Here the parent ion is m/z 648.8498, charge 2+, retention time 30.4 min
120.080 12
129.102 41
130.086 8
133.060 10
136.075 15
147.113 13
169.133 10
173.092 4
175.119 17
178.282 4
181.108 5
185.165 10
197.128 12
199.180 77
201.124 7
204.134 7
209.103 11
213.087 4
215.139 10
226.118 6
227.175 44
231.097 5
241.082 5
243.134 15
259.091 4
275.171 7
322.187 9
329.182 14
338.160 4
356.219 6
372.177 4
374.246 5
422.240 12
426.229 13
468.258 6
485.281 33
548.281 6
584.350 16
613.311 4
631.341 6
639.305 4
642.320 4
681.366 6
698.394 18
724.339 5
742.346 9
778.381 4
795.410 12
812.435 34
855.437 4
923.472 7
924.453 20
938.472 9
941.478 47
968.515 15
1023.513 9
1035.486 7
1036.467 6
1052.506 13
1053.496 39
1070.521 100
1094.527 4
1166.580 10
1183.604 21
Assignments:
m/z 133.060: y1 +N
m/z 329.182: y3 +PV
m/z 485.281: y4 +R
m/z 584.350: y5 +V
m/z 698.394: y6 +N
m/z 812.435: y7 +N
m/z 941.478: y8 +E
m/z 1070.521: y9 +E
m/z 1183.604: y10 +L
m/z 227.175: b2 +IL
m/z 356.219: b3 +E
m/z 968.515: b8
m/z 468.258: y4-NH3
m/z 681.366: y6-NH3
m/z 795.410: y7-NH3
m/z 923.472: y8-H2O
m/z 924.453: y8-NH3
m/z 1052.506: y9-H2O
m/z 1053.496: y9-NH3
m/z 1166.580: y10-NH3
m/z 199.180: a2
m/z 169.133: PV-CO internal
m/z 197.128: PV internal
m/z 215.139: LE-CO internal
m/z 231.097: EE-CO internal
m/z 241.082: EE-H2O internal
m/z 243.134: LE internal
m/z 259.091: EE internal
m/z 372.177: LEE internal
Hits:
  ILEENNVRPVN | 99%
Mods: none | Monoisotopic mass: 1295.6834 Da | Precursor error: +1.3 ppm | Explained intensity: 68% | Bonds covered: 9 of 10 | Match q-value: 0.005 | Precursor neutral mass: 1295.685 Da | Termini: one end was not made by the enzyme | Order taken from the database: P9-V10

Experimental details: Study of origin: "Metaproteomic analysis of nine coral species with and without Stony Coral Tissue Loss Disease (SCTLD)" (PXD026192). Sample details: organism: Meandrina meandrites; material: coral nubbin (tissue with skeleton). Cleavage enzyme: trypsin. Spectra were acquired on Orbitrap Fusion Lumos.